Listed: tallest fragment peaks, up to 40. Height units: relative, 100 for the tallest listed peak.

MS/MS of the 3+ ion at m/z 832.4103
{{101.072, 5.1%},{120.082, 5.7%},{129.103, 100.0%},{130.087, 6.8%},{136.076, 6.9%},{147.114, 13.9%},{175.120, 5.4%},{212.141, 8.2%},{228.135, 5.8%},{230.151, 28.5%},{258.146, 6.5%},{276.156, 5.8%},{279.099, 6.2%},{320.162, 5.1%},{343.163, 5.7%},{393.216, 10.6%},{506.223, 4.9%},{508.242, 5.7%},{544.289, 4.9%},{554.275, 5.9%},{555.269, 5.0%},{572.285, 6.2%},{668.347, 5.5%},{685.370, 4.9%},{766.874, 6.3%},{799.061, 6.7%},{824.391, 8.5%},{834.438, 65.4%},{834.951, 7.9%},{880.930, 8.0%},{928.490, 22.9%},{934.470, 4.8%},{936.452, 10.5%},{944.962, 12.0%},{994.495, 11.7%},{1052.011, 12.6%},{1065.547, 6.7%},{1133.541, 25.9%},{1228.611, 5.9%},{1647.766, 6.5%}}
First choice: TKYDVQIDEESPRPGQQTFEK [confident]
Molecular formula: C108H167N29O39
Share of listed intensity explained: 68%
Bonds covered: 10 of 20
Source protein: Hexokinase-2 (HXK2, P83776)
Residues: 282-302
Organism: Candida albicans
Neutral mass: 2494.209 Da
Order not shown by the fragments: T1-K2, E9-R13, P14-F19
Ions assigned: 101.072 imm Q, 120.082 imm F, 129.103 y1-H2O, 130.087 y1-NH3, 136.076 imm Y, 147.114 y1, 212.141 b2-H2O, 228.135 int. VQ, 230.151 b2, 258.146 y2-H2O, 276.156 y2, 279.099 int. YD, 343.163 int. DVQ, 393.216 b3, 506.223 int. YDVQ, 508.242 b4, 766.874 y13++, 824.391 y14++, 880.930 y15++, 934.470 y8, 936.452 y16-NH3++, 944.962 y16++, 994.495 y17++, 1052.011 y18++, 1133.541 y19++, 1647.766 y14

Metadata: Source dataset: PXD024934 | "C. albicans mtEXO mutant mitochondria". Sample: Candida albicans. Sample details: material: isolated mitochondria; extract: FASP trypsin digest. The protease used was trypsin. The measurements used LTQ Orbitrap Elite as the mass spectrometer and HCD for fragmentation.